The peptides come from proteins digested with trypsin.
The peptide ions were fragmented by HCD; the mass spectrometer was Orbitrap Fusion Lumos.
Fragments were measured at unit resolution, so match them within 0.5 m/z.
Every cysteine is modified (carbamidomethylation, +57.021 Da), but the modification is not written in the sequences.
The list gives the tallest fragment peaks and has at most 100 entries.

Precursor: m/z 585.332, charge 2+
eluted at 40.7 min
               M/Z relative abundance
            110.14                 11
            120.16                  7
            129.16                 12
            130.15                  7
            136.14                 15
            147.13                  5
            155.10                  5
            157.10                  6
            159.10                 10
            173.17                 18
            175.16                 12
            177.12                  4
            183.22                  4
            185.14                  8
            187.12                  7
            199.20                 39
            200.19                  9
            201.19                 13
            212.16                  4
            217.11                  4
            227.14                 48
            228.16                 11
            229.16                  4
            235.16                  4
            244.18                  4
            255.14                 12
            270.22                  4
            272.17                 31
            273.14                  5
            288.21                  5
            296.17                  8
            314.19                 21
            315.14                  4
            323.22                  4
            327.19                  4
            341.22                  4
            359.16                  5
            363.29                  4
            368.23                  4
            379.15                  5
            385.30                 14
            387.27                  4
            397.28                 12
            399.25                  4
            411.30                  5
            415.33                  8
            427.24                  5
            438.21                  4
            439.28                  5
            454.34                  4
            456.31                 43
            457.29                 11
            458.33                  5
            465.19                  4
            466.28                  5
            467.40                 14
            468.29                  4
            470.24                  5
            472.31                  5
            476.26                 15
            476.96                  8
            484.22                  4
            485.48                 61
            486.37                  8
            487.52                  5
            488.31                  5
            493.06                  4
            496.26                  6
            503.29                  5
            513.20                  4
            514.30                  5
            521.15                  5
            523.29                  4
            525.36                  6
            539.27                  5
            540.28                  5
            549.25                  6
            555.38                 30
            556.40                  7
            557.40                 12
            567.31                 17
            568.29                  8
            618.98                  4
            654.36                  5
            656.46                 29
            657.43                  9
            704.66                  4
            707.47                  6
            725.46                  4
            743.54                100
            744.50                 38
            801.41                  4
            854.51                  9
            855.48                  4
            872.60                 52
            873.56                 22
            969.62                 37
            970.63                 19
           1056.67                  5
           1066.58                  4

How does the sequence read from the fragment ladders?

The uncharged mass of the precursor at m/z 585.332 (2+) is 1168.649 Da.

y series read C-terminus first; origin at water plus a proton (19.018):
y1 175.16: +156.14 = R
y2 272.17: +97.01 = P
y3 385.30: +113.13 = L/I
y4 456.31: +71.01 = A
y5 555.38: +99.07 = V
y6 656.46: +101.08 = T
y7 743.54: +87.08 = S
y8 872.60: +129.06 = E
y9 969.62: +97.02 = P
y10 1056.67: +87.05 = S
Step from the final y ion to the whole peptide (MH+): 112.99 = L/I

b ladder (N-terminus first), start = proton (1.007):
b2 201.19: +200.18 = possibly A + E, or L/I + S, or T + V (order not shown)
b4 427.24: +226.05 = possibly E + P, or L/I + L/I (order not shown)
b5 514.30: +87.06 = S

The matching peptide is LSPESTVAIPR; 1168.645 Da is its calculated mass. These steps cannot tell L from I.

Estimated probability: 0.99
Labelled peaks:
y7: 743.54
y9^2: 485.48
y8: 872.60
y4: 456.31
y7 isotope: 744.50
y9: 969.62
y2: 272.17
y5: 555.38
y6: 656.46
y8 isotope: 873.56
y9 isotope: 970.63
a2: 173.17
y9-18^2: 476.26
y3: 385.30
b2: 201.19
y1: 175.16
y2-17: 255.14
y4 isotope: 457.29
y8-18: 854.51
y6 isotope: 657.43
y5 isotope: 556.40
b5-18: 496.26
b5: 514.30
y10: 1056.67
y4-17: 439.28
b4: 427.24
a4: 399.25
y7-18: 725.46
b2-18: 183.22
a3: 270.22
y3-17: 368.23